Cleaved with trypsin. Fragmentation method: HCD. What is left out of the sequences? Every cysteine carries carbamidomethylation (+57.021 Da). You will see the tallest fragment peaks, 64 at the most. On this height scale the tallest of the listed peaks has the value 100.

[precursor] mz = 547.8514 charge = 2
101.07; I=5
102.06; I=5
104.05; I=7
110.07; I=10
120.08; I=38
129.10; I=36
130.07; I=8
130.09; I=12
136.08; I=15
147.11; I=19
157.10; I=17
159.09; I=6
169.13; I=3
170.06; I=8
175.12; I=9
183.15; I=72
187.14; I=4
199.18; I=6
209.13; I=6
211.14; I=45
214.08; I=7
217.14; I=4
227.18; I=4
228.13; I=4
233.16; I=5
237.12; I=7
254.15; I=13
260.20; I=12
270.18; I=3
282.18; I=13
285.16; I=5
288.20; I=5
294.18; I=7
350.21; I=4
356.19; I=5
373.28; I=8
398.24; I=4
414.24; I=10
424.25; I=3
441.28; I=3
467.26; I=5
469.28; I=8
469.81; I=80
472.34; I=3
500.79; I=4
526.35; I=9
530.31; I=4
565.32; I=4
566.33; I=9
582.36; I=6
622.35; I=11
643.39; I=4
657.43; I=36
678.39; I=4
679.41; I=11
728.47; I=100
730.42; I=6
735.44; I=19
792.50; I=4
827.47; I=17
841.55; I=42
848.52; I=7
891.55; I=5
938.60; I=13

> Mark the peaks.
y1 +K = 147.11, y2 +L = 260.20, y3 +L = 373.28, y4 +V = 472.34, y6 +GQ = 657.43, y7 +A = 728.47, y8 +L = 841.55, y9 +P = 938.60, y9(2+) = 469.81, b1 +(+43.01)-L = 157.10, b2 +P = 254.15, y1-NH3 = 130.09, a1 = 129.10, internal PL-CO = 183.15, internal LL-CO = 199.18, internal PL = 211.14, internal LL = 227.18, internal QV = 228.13, internal PLA = 282.18, internal GQV = 285.16, internal AGQV = 356.19, internal GQVL = 398.24, internal PLAGQ = 467.26, internal PLAGQV = 566.33, imm Q = 101.07

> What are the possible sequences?
(+43.01)-LPLAGQVLLK [secure, 99%]

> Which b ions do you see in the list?
b1 and b2.

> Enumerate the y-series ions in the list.
y1, y2, y3, y4, y6, y7, y8 and y9.